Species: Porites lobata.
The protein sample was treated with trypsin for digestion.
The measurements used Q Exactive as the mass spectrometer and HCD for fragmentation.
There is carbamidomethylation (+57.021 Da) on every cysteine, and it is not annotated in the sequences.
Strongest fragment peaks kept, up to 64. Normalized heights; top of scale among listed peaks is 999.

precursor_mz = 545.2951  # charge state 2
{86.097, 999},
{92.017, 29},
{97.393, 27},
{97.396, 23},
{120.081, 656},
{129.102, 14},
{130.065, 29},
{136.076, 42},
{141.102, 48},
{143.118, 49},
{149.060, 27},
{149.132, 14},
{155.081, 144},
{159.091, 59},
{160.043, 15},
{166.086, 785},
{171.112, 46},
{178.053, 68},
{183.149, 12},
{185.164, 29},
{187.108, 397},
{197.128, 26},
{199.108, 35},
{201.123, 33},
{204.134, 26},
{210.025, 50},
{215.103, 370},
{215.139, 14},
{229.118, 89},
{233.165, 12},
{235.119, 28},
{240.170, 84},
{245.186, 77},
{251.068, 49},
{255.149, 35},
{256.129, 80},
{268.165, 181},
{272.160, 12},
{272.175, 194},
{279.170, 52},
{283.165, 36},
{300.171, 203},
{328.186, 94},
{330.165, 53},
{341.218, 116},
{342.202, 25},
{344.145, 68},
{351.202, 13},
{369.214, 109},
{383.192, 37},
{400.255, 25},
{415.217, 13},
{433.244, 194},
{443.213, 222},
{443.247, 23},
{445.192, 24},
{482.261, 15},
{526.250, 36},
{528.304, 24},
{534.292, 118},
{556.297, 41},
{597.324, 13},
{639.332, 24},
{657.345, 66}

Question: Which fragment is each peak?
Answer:
y1 +F 166.086
y2 +I 279.170
y4 +PG 433.244
y5 +T 534.292
b2 +DV 215.103
b3 +I 328.186
b4 +D 443.213
b5 +L 556.297
b6 +T 657.345
b6-H2O 639.332
a2 187.108
a4 415.217
a5 528.304
internal GI-CO 143.118
internal PG 155.081
internal GI 171.112
internal LT-H2O 197.128
internal TP 199.108
internal ID-CO 201.123
internal LT 215.139
internal ID 229.118
internal TPG 256.129
internal PGI 268.165
internal DLT 330.165
internal IDL 342.202
internal LTPG 369.214
internal IDLT 443.247
L/I immonium 86.097
F immonium 120.081

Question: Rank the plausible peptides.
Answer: DVIDLTPGIF
Confidence: almost certain, 99%

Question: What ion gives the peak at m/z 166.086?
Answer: The peak at m/z 166.086 comes from y1, that is, the last residue (F), charge 1+.